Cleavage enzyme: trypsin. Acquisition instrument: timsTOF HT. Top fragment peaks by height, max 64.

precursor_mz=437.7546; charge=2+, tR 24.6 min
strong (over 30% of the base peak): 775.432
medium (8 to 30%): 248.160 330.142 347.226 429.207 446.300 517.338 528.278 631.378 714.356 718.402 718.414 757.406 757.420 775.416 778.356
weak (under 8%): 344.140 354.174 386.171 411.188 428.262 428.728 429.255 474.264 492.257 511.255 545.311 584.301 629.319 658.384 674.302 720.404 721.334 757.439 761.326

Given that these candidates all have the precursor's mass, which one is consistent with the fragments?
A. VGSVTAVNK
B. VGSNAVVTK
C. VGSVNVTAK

Answer: B, VGSNAVVTK.

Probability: 99%
Fragment ions: 775.432 y8, 718.414 y7, 347.226 y3, 517.338 y5, 757.420 y8-H2O, 446.300 y4, 330.142 int. GSNA, 429.207 b5, 248.160 y2, 528.278 b6, 631.378 y6, 511.255 b6-NH3